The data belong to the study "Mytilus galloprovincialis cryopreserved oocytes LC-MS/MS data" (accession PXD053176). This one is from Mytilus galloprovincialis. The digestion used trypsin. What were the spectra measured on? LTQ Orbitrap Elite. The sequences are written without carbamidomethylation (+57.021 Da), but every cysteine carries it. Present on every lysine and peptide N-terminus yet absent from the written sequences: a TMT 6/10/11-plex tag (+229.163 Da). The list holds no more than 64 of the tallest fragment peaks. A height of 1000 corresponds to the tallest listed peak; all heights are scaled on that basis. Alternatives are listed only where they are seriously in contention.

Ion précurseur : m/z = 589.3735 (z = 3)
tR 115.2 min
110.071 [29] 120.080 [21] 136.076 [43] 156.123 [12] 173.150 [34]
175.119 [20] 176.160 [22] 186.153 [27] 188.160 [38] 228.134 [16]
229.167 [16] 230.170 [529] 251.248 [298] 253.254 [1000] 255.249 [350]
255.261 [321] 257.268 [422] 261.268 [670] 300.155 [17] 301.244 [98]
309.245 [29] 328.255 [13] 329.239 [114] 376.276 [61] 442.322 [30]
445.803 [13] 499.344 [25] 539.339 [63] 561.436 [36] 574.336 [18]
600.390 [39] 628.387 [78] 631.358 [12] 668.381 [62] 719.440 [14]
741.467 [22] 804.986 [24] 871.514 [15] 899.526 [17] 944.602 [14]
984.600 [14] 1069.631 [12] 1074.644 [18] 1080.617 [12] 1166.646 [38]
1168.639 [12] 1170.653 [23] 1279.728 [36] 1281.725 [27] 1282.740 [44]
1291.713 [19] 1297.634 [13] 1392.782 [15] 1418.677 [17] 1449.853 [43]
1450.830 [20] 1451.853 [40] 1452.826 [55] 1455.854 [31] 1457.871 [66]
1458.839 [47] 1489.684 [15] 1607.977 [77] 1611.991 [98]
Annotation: {"y1 +K": 376.276, "y2 +Y": 539.339, "y3 +E": 668.381, "y8++": 719.440, "b1 +V": 329.239, "b2 +L": 442.322, "b3 +G": 499.344, "b4 +E": 628.387, "b5 +L": 741.467, "a1": 301.244, "a4": 600.390, "imm. Y": 136.076, "cleaved tag": 230.170}
Best candidate: VLGELKEYK (high)
Molecular formula: C74[13C]12H143N14[15N]3O21
Calculated mass: 1765.0958 Da
Precursor mass error: +1.6 ppm
Bonds covered: 8 of 8
Protein: 60S ribosomal protein L18a (MGAL_10B061238, A0A8B6F3Z0)
Protein positions: 3-11
Species: Mytilus galloprovincialis